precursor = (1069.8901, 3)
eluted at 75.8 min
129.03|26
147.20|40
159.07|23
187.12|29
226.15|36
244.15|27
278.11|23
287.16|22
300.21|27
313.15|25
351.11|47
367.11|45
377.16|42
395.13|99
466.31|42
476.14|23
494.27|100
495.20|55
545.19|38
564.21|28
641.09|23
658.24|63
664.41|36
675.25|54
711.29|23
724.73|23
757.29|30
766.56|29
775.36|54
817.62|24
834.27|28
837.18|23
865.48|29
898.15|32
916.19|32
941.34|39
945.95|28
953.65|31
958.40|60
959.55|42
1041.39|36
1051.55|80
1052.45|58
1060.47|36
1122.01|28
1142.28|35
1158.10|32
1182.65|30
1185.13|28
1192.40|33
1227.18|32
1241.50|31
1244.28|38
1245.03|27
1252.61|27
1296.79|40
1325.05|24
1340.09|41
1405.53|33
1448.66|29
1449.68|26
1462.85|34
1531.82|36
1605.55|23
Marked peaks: 129.03 y1-H2O, 147.20 y1, 159.07 a2, 187.12 b2, 675.25 b13 2+, 724.73 b14 2+, 757.29 y7, 766.56 y14 2+, 941.34 y9, 958.40 y18 2+, 1340.09 y25 2+, 1405.53 y26 2+, 1448.66 b14, 1449.68 b14 M+1, 1531.82 y14
Possible sequences:
- SVVLMSHLGRPDGVPMPDKYSLAPAAEELK 90%
Mods: none
Chemical formula: C142H231N37O43S2
Theoretical neutral mass: 3206.6468 Da
Precursor mass error: +0.5 ppm
Bond coverage: 10 of 29
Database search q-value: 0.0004
Species: Xenopus laevis
Observed mass: 3206.648 Da
Stretches of unproven order: S1-V2, V3-L4, S6-D12, P15-M16, P17-S21, L22-A23, P24-L29

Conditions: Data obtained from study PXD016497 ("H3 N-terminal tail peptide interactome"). Biological source: Xenopus laevis. Sample conditions: material: egg extract; extract: biotinylated H3.3 N-terminal tail peptide pull-down, streptavidin beads. Digested with trypsin. MS instrument: Orbitrap Fusion | fragmentation: HCD. Fragments were measured at unit resolution, so match them within 0.5 m/z.